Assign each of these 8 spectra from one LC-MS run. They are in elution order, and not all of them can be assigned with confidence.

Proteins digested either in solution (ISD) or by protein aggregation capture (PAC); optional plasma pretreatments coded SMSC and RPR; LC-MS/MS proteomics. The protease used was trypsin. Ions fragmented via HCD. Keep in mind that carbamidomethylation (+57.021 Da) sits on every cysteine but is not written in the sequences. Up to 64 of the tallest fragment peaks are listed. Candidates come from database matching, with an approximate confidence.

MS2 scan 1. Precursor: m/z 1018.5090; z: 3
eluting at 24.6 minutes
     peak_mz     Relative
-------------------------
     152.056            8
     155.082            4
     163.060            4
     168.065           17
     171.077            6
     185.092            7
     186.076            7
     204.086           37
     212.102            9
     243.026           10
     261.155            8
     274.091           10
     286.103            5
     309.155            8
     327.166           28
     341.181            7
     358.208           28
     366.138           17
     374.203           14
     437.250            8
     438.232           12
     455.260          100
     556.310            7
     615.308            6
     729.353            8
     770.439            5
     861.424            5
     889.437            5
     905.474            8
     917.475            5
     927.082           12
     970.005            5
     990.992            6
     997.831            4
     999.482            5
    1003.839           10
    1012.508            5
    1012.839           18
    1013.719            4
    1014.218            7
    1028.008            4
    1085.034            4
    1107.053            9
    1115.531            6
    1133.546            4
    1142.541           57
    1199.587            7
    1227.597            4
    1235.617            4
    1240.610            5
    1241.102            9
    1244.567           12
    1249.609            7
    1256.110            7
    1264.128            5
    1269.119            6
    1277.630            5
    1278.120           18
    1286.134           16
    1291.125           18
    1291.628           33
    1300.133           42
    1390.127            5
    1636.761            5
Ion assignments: 261.155: y2 +NK, 358.208: y3 +P, 455.260: y4 +P, 556.310: y5 +T, 770.439: y7 +IT, 905.474: y18^2, 970.005: y19^2 +E, 917.475: y27^3, 889.437: b9, 1115.531: b11 +PE, 1244.567: b12 +E, 729.353: b14^2 +GR, 1028.008: b21^2, 1085.034: b22^2 +N, 1142.541: b23^2 +D, 1249.609: b25^2 +IT, 1300.133: b26^2 +T, 341.181: y3-NH3, 437.250: y4-H2O, 438.232: y4-NH3, 286.103: b3-H2O, 990.992: b20-NH3^2, 1133.546: b23-H2O^2, 1240.610: b25-H2O^2, 1241.102: b25-NH3^2, 1291.125: b26-H2O^2, 1291.628: b26-NH3^2, 1012.508: precursor-H2O^3, 1012.839: precursor-NH3^3, 212.102: internal PN, 309.155: internal PPN
Top hit: SSETSGIARPEEGRPVVSGTGNDITTPPNK
Certainty: high, 90%

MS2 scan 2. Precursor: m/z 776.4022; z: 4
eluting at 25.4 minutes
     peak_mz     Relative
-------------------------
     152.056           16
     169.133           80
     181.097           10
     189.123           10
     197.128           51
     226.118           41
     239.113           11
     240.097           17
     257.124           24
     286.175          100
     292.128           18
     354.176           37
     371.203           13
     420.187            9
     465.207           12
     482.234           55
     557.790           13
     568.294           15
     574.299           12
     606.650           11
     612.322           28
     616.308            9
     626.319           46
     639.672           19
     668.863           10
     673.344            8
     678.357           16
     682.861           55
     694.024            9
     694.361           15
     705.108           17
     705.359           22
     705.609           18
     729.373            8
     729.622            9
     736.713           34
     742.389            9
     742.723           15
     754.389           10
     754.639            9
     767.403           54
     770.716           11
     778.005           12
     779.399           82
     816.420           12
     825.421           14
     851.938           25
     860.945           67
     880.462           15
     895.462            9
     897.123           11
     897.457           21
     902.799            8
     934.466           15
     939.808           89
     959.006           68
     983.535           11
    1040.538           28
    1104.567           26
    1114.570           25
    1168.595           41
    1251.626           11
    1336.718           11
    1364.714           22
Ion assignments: 189.123: y2 +VA, 286.175: y3 +P, 767.403: y7, 895.462: y8 +Q, 880.462: b7, 1114.570: b9 +PH, 557.790: b9^2, 1251.626: b10 +H, 626.319: b10^2, 1364.714: b11 +I, 682.861: b11^2, 825.421: b14^2 +PTS, 860.945: b15^2 +A, 574.299: b15^3, 606.650: b16^3 +P, 959.006: b17^2 +V, 639.672: b17^3, 1040.538: b18^2 +Y, 694.024: b18^3, 1104.567: b19^2 +Q, 736.713: b19^3, 1168.595: b20^2 +Q, 779.399: b20^3, 897.123: b23^3 +PQQ, 939.808: b24^3 +Q, 816.420: b14-H2O^2, 851.938: b15-H2O^2, 1336.718: a11, 169.133: internal PV-CO, 197.128: internal PV, 226.118: internal QP, 257.124: internal QQ, 292.128: internal YQ, 354.176: internal QQP, 420.187: internal YQQ, 482.234: internal QQQP, 616.308: internal PVYQQ, 678.357: internal PQQQPV, 694.361: b18^3+i, 897.457: b23^3+i
Top hit: RPLEQQQPHHIPTSAPVYQQPQQQPVA
Certainty: very high, 99%

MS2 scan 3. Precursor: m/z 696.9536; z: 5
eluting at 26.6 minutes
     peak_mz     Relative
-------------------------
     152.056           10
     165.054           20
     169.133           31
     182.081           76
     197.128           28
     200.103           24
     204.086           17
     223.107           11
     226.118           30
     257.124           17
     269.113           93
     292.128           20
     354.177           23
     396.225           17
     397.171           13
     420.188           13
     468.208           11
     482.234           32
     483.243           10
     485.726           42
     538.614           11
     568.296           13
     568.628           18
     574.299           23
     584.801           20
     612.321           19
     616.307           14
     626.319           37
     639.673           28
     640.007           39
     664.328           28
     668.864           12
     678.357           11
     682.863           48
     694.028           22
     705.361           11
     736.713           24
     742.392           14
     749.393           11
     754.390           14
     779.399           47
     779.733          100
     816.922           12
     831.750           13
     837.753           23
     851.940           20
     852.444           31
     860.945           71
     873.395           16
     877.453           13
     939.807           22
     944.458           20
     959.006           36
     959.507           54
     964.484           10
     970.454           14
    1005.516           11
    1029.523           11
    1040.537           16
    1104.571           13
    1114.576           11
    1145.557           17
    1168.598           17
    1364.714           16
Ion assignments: 182.081: y1 +Y, 269.113: y2 +S, 397.171: y3 +Q, 468.208: y4 +A, 664.328: y6 +PV, 1145.557: y10, 1114.576: b9, 626.319: b10^2 +H, 1364.714: b11 +I, 682.863: b11^2, 860.945: b15^2, 574.299: b15^3, 959.006: b17^2 +PV, 639.673: b17^3, 1040.537: b18^2 +Y, 694.028: b18^3, 1104.571: b19^2 +Q, 736.713: b19^3, 1168.598: b20^2 +Q, 779.399: b20^3, 939.807: b24^3, 959.507: b8-H2O, 851.940: b15-H2O^2, 169.133: internal PV-CO, 197.128: internal PV, 200.103: internal AQ, 226.118: internal QP, 257.124: internal QQ, 292.128: internal YQ, 354.177: internal QQP, 396.225: internal QPVA, 420.188: internal YQQ, 482.234: internal QQQP, 616.307: internal PVYQQ, 678.357: internal PQQQPV, 640.007: b17^3+i, 779.733: b20^3+i, 852.444: b15-H2O^2+i
Top hit: RPLEQQQPHHIPTSAPVYQQPQQQPVAQSY
Certainty: high, 90%

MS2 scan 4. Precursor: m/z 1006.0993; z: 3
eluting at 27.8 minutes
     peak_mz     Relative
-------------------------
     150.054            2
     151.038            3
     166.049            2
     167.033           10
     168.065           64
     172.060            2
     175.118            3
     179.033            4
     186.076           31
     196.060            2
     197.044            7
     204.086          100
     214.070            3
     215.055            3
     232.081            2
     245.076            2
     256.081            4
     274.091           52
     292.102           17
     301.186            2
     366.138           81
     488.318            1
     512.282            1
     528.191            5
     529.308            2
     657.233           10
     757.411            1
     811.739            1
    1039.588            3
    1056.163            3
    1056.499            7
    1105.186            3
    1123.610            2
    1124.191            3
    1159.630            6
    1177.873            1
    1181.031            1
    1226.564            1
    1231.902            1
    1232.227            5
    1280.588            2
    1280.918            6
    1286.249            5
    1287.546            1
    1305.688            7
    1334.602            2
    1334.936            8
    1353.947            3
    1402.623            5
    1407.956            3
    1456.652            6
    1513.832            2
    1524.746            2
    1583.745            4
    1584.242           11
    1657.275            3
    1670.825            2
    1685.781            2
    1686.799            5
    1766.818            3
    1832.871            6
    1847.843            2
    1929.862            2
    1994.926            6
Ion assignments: 175.118: y1 +R
Top hit: LEQQMNSASGSSSN[Deamidated]GSSINMSGIDNGEGTR
Certainty: very low, 20%
Alternative assignments: LEQQMNSASGSSSNGSSINMSGIDN[Deamidated]GEGTR (very low, 20%); M[Oxidation]SYDYHQSWSRDGGPRGSGQGSGGGGGGSR (very low, 10%); anything else (low, 50%)

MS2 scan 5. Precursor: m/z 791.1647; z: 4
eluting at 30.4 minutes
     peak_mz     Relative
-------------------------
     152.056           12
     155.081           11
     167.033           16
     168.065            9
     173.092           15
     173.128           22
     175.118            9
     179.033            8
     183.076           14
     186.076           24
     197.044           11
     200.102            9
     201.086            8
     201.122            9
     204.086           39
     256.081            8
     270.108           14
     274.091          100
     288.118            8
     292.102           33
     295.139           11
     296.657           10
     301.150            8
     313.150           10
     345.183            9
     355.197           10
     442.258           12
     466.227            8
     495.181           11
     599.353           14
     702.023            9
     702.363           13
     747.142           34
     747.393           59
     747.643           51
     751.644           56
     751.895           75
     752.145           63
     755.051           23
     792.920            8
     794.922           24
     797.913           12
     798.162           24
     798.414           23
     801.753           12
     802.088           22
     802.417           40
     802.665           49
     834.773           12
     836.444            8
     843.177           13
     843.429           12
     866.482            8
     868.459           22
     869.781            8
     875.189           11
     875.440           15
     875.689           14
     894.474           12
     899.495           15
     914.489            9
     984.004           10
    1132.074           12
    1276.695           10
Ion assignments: 1276.695: y12, 794.922: y15^2 +PSQ, 894.474: y17^2 +AQ, 1132.074: y21^2, 755.051: y21^3, 200.102: b2 +QA, 301.150: b3 +T, 899.495: b9, 183.076: b2-NH3
Top hit: QATPPPPPLPSQYAQPSQPVTSASLHIHSK
Certainty: low, 60%
Alternative assignments: anything else (low, 40%)

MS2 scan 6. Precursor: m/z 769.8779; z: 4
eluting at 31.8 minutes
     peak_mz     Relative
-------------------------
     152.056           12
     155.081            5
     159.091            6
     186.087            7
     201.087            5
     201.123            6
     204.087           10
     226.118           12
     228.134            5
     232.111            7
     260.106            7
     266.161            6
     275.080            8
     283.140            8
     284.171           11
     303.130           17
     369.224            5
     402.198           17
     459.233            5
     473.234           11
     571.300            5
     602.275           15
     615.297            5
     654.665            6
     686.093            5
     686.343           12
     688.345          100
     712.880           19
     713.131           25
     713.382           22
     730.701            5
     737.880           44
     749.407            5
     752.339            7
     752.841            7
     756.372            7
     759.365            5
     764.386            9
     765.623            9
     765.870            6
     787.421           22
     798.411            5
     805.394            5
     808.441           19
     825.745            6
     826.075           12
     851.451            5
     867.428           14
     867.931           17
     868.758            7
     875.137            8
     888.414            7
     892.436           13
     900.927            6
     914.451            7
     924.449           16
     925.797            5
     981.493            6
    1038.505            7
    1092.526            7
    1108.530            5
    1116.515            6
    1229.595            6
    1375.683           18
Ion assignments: 284.171: y2 +HK, 571.300: y4 +TW, 1375.683: y12, 688.345: y12^2, 459.233: y12^3, 737.880: y13^2 +V, 787.421: y14^2 +V, 867.428: y15^2 +C, 924.449: y16^2 +N, 1038.505: y18^2 +DL, 825.745: y22^3, 868.758: y23^3 +E, 892.436: y24^3 +A, 303.130: b3 +SSQ, 402.198: b4 +V, 473.234: b5 +A, 602.275: b6 +E, 1116.515: b11, 1229.595: b12 +L, 266.161: y2-H2O, 851.451: y7-H2O, 765.623: precursor-NH3^4, 155.081: internal PG, 186.087: internal GQ, 201.087: internal AE, 201.123: internal VT, 228.134: internal QV, 232.111: internal CV-CO, 260.106: internal CV, 275.080: internal NC, 283.140: internal PGQ, 159.091: imm. W, 765.870: precursor-NH3^4+i, 826.075: y22^3+i, 867.931: y15^2+i
Top hit: SSQVAEGQTLDLNCVVPGQSHAQVTWHK
Certainty: very high, 99%

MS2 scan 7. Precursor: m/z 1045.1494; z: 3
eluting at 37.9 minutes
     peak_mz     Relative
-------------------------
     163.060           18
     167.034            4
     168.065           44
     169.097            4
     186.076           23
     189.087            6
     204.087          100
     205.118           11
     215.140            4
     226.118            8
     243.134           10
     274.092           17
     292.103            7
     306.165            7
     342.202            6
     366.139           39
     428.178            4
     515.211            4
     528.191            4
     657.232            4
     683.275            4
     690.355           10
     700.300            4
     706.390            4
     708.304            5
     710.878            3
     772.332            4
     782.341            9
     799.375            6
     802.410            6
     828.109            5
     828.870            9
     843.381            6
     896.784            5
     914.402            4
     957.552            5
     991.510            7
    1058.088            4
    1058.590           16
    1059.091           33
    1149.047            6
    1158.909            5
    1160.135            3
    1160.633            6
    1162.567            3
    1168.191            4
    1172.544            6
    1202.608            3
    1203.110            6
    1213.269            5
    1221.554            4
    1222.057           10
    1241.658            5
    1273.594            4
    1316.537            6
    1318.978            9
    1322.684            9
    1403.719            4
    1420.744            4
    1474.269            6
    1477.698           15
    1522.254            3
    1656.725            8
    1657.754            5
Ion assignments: 205.118: y2 +SV, 306.165: y3 +T, 1477.698: y14, 515.211: b5, 700.300: b7 +NA, 799.375: b8 +V, 914.402: b9 +D, 1316.537: b12 +CNQ, 1656.725: b15 +VQL, 683.275: b7-NH3, 782.341: b8-NH3
Top hit: ANTNNNAVDCNQVQLPQSDSSLQSLETSV
Certainty: high, 90%

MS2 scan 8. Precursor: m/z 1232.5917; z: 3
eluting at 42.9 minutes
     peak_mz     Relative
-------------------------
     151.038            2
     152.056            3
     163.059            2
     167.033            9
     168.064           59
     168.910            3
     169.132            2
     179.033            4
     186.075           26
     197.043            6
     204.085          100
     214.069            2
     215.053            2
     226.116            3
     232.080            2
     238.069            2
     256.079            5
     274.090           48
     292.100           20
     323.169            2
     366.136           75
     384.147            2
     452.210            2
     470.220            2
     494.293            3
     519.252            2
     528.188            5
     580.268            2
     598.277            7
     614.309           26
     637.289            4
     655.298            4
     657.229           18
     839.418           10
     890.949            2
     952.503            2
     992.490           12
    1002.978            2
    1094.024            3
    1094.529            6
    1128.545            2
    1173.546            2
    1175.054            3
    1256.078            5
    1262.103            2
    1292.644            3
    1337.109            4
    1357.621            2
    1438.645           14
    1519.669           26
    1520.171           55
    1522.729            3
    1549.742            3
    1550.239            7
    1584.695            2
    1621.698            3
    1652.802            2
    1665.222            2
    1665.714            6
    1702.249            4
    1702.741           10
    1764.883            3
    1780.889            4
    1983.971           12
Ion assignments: 614.309: y5, 839.418: y7 +PQ, 952.503: y8 +L, 1652.802: y14, 1002.978: y18^2, 1128.545: y21^2 +PPG, 1262.103: y24^2 +PP[Oxidation]G, 1549.742: y31^2, 598.277: b7, 655.298: b8 +G, 1173.546: b14, 384.147: b5-H2O, 580.268: b7-H2O, 637.289: b8-H2O, 1550.239: y31^2+i
Top hit: TGDAGPVGPP[Oxidation]GPPGPP[Oxidation]GPPGPPSAGFDFSFLPQPP[Oxidation]QEK
Certainty: very low, 10%
Alternative assignments: TGDAGPVGPPGPP[Oxidation]GPP[Oxidation]GPPGPPSAGFDFSFLPQPP[Oxidation]QEK (very low, 10%); TGDAGPVGPP[Oxidation]GPPGPP[Oxidation]GPPGPPSAGFDFSFLPQP[Oxidation]PQEK (very low, 10%); anything else (moderate, 70%)
Same sequence; the site is what is uncertain.